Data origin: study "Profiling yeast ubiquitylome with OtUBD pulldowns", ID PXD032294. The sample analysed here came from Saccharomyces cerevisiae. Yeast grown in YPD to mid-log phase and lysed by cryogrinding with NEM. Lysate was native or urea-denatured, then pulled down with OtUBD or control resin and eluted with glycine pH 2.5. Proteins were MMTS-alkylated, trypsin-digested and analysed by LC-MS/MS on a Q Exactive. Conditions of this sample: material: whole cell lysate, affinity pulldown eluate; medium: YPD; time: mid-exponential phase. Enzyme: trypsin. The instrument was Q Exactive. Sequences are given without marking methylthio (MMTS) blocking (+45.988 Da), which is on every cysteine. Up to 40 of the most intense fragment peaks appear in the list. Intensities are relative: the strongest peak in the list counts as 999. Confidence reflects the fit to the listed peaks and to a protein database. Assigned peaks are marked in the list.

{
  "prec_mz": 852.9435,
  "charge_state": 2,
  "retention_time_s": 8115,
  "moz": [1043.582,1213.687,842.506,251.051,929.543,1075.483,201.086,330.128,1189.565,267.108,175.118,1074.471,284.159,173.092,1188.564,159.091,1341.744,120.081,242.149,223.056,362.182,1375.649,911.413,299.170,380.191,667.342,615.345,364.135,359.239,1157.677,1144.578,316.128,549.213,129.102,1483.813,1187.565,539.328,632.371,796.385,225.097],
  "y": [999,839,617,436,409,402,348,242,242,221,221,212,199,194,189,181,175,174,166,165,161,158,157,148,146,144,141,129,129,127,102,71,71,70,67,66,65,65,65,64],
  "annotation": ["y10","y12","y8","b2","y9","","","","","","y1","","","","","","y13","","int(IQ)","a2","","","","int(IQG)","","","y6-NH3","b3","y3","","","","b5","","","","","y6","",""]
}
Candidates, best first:
- TCIQGINSPLSSVALR, probability 0.99
Modified residues: only the fixed ones
Molecular formula: C71H125N21O23S2
Monoisotopic mass: 1703.8699 Da
Error: +1.5 ppm
Matched intensity: 54%
Bonds covered: 10 of 15
Residues whose order the peaks leave open: T1-C2, P9-L10, S11-V13, A14-L15